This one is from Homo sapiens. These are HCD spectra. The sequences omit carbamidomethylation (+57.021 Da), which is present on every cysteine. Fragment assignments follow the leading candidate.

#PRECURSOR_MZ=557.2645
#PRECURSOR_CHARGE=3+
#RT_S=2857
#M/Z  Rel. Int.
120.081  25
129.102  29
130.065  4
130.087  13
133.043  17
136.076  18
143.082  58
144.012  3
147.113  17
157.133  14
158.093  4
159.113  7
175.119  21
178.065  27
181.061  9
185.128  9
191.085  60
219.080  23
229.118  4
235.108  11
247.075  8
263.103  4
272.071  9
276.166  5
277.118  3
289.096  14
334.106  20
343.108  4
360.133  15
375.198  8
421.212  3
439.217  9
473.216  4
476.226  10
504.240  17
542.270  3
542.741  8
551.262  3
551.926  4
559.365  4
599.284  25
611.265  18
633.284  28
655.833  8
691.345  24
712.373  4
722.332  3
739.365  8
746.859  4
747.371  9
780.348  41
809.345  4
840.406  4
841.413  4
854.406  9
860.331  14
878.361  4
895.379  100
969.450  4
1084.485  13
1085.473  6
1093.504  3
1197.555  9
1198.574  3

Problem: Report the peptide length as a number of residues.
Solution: Peptide length = 14 residues.

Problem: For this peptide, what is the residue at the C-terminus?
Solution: Residue: lysine (K).

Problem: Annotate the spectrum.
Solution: 147.113 -> y1 +K, 439.217 -> y3 +YE, 611.265 -> y5 +GD, 739.365 -> y6 +K, 840.406 -> y7 +T, 969.450 -> y8 +E, 1084.485 -> y9 +D, 542.741 -> y9 2+, 1197.555 -> y10 +L, 599.284 -> y10 2+, 655.833 -> y11 2+ +I, 691.345 -> y12 2+ +A, 289.096 -> b2 +CQ, 360.133 -> b3 +A, 473.216 -> b4 +I, 129.102 -> y1-H2O, 130.087 -> y1-NH3, 421.212 -> y3-H2O, 722.332 -> y6-NH3, 476.226 -> y8-H2O 2+, 746.859 -> y13-NH3 2+, 272.071 -> b2-NH3, 343.108 -> b3-NH3, 133.043 -> a1, 551.262 -> precursor-H2O 3+, 136.076 -> imm. Y, 841.413 -> y7 13C

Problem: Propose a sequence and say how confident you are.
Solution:
#1 CQAILDETKGDYEK	secure, 99%

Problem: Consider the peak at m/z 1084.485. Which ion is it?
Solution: For m/z 1084.485, the assignment is y9: the last 9 residues (DETKGDYEK), charge 1+.

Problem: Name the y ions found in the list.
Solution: y1, y3, y5, y6, y7, y8, y9, y10, y11 and y12.

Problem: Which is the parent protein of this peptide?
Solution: Annexin A1 (ANXA1, P04083), residues 324 to 337.